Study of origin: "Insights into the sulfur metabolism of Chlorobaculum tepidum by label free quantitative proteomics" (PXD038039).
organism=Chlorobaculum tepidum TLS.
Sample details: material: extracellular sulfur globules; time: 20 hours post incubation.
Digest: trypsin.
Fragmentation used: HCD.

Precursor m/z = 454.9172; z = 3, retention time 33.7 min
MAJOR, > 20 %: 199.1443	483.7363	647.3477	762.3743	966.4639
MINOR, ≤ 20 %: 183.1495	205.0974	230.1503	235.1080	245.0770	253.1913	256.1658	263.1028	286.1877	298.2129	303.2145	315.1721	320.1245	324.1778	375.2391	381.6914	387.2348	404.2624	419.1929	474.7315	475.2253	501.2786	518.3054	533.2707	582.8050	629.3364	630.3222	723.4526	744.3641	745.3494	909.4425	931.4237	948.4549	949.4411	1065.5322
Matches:
- VVVVGFDENTKR, 0.99
Elemental formula: C60H99N17O19
Precursor error: -0.4 ppm
Explained intensity: 98%
Bonds covered: 9 of 11
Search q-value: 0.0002
Source protein: 30S ribosomal protein S1 (rpsA, Q8KFN4)
Taxon: Chlorobaculum tepidum
Measured neutral mass: 1361.730 Da
Order taken from the database: K11-R12
Annotated peaks:
199.14 b2
205.10 internal GF
230.15 internal TK
235.11 internal FD-CO
245.08 internal DE
256.17 internal VVG
263.10 internal FD
286.19 y2-NH3
298.21 b3
303.21 y2
315.17 y5-H2O^2
320.12 internal GFD
324.18 y5^2
381.69 y6^2
387.23 y3-NH3
404.26 y3
419.19 internal VGFD
474.73 y8-H2O^2
475.23 y8-NH3^2
483.74 y8^2
501.28 y4-NH3
518.31 y4
533.27 y9^2
582.81 y10^2
629.34 y5-H2O
630.32 y5-NH3
647.35 y5
744.36 y6-H2O
745.35 y6-NH3
762.37 y6
909.44 y7
948.45 y8-H2O
949.44 y8-NH3
966.46 y8
1065.53 y9